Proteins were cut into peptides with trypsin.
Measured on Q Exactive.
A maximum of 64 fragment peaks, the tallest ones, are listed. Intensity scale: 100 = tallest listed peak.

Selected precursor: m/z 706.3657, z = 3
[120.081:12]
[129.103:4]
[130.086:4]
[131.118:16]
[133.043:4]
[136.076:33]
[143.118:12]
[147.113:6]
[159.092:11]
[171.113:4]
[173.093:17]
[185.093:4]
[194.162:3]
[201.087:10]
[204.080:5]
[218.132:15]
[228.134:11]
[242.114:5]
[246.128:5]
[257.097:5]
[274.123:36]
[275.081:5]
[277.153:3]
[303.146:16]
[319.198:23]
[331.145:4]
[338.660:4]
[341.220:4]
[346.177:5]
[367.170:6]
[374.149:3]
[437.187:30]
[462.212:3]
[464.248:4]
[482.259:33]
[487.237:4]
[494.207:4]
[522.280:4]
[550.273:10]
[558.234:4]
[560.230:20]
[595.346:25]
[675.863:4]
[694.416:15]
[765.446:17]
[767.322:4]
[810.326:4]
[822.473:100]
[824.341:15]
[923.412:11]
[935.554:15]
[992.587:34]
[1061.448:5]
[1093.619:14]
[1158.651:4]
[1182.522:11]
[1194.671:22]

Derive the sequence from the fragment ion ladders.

A neutral mass of 2116.075 Da follows from the precursor at m/z 706.3657 with charge 3+.

y series read C-terminus first; origin at water plus a proton (19.018):
y1 147.113: +128.095 = K
y3 319.198: +172.085 = a gap consistent with A + T
y4 482.259: +163.061 = Y
y5 595.346: +113.087 = L/I
y6 694.416: +99.070 = V
y7 765.446: +71.030 = A
y8 822.473: +57.027 = G
y9 935.554: +113.081 = L/I
y10 992.587: +57.033 = G
y11 1093.619: +101.032 = T
y12 1194.671: +101.052 = T
From: last y ion; to: whole peptide (MH+); difference: 922.41 = residues left unassigned

b ladder as read from the N-terminus, with a proton (1.007) as the base:
b2 274.123: +273.116 = a gap consistent with C(+57.02) + L/I, or S + W
b3 437.187: +163.064 = Y
b4 550.273: +113.086 = L/I
b6 767.322: +217.049 = a gap consistent with C(+57.02) + G
b7 824.341: +57.019 = G
b8 923.412: +99.071 = V
b(n) 1182.522: +259.110 = a gap consistent with C(+57.02) + V, or M + Q

These steps get as far as [273.116]YL[217.049]GVTTGLGAVLY[172.085]K, leaving the gaps open. Each L may be isoleucine.

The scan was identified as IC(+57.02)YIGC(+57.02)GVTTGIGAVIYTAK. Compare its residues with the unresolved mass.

273.116 Da is IC(+57.02), whose residues add up to 273.115.
217.049 Da is GC(+57.02), whose residues add up to 217.052.
172.085 Da is TA, whose residues add up to 172.085.
Calculated mass 2116.070 Da; observed 2116.075 Da.

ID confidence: almost certain
Peak labels: y1-H2O = 129.103, y1-NH3 = 130.086, imm C(cam) = 133.043, imm Y = 136.076, int. IG-CO = 143.118, y1 = 147.113, int. IG = 171.113, int. TA = 173.093, int. GIG = 228.134, a2 = 246.128, b2 = 274.123, int. GC(+57.02)G = 275.081, int. YI = 277.153, y3 = 319.198, int. IGC(+57.02) = 331.145, int. IGAV = 341.220, int. GC(+57.02)GV = 374.149, b3 = 437.187, y4-H2O = 464.248, y4 = 482.259, int. C(+57.02)YIG = 494.207, b4 = 550.273, y5 = 595.346, y6 = 694.416, y7 = 765.446, b6 = 767.322, y8 = 822.473, b7 = 824.341, b8 = 923.412, y9 = 935.554, y10 = 992.587, y11 = 1093.619, b11 = 1182.522, y12 = 1194.671